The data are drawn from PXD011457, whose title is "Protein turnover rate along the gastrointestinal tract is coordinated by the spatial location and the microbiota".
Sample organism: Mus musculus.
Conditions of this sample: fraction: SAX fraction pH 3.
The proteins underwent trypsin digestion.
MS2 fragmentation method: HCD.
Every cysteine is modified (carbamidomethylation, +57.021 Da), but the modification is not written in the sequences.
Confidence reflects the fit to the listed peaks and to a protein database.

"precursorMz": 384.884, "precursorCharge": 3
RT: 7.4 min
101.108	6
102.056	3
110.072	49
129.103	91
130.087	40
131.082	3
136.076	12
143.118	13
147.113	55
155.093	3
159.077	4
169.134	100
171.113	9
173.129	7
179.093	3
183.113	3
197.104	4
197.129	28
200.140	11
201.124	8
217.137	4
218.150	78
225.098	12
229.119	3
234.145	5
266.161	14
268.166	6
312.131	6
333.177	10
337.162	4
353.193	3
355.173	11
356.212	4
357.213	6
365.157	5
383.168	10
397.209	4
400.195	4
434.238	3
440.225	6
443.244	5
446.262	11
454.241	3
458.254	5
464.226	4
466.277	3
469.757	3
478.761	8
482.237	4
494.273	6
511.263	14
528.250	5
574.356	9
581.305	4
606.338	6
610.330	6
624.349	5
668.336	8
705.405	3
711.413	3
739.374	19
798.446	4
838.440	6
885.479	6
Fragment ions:
y1 +K 147.113
y2 +A 218.150
y3 +D 333.177
y4 +I 446.262
y5 +K 574.356
y6 +H 711.413
y6(2+) 356.212
y7 +S 798.446
y8 +S 885.479
y8(2+) 443.244
y9(2+) +A 478.761
b2 +PV 197.129
b3 +A 268.166
y1-H2O 129.103
y1-NH3 130.087
y2-H2O 200.140
y2-NH3 201.124
y8-H2O(2+) 434.238
y9-H2O(2+) 469.757
a2 169.134
internal-AS-CO 131.082
internal-VA-CO 143.118
internal-AS 159.077
internal-VA 171.113
internal-SH-CO 197.104
internal-SH 225.098
internal-ID 229.119
internal-HK 266.161
internal-SSH 312.131
internal-SHK 353.193
internal-KID 357.213
internal-ASSH 383.168
internal-SSHK 440.225
internal-SHKI 466.277
internal-HKID 494.273
K immonium 101.108
H immonium 110.072
Potential peptides:
  PVASSHKIDAK: 0.99
Mods: none
Formula: C50H85N15O16
Theoretical neutral mass: 1151.6299 Da
Cleavages seen: 9 of 10
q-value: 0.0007
Protein match: Glutathione S-transferase omega-1 (Gsto1, O09131)
Position in protein: 209-219
Specificity: one end was not made by the enzyme
Order not shown by the fragments: P1-V2